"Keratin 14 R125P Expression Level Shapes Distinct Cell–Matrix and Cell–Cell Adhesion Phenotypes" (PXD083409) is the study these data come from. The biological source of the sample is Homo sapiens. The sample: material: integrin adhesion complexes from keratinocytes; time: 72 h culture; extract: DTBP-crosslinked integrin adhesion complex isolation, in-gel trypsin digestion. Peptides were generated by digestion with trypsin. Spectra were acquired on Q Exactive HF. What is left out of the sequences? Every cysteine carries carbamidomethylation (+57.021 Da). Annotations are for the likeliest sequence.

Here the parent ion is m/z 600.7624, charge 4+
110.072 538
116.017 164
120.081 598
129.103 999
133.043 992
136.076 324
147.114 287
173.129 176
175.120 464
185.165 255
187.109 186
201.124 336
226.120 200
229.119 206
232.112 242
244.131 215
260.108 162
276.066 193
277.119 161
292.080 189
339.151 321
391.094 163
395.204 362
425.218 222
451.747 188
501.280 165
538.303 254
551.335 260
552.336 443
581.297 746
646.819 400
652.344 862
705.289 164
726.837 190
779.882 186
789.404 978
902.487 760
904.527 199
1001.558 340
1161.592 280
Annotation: 110.072 Imm-H | 133.043 a1 | 136.076 Imm-Y | 173.129 int(LS-CO) | 175.120 y1 | 187.109 int(SV) | 201.124 int(LS) | 229.119 int(VE) | 232.112 int(CV-CO) | 244.131 int(DK) | 260.108 int(CV) | 276.066 b2 | 292.080 int(CM) | 391.094 b3 | 395.204 y6²⁺ | 425.218 y3 | 451.747 y7²⁺ | 501.280 y8²⁺ | 538.303 y4 | 581.297 y9²⁺ | 646.819 y10²⁺ | 652.344 y5 | 705.289 b6 | 726.837 y11²⁺ | 789.404 y6 | 902.487 y7 | 1001.558 y8 | 1161.592 y9
Putative peptide: CDDKSVENCMCVLHNLSYR [99%]
Modified residues: only the fixed ones
Precursor error: +3.3 ppm
Share of listed intensity explained: 72%
Bond coverage: 13 of 18
Protein's organism: Homo sapiens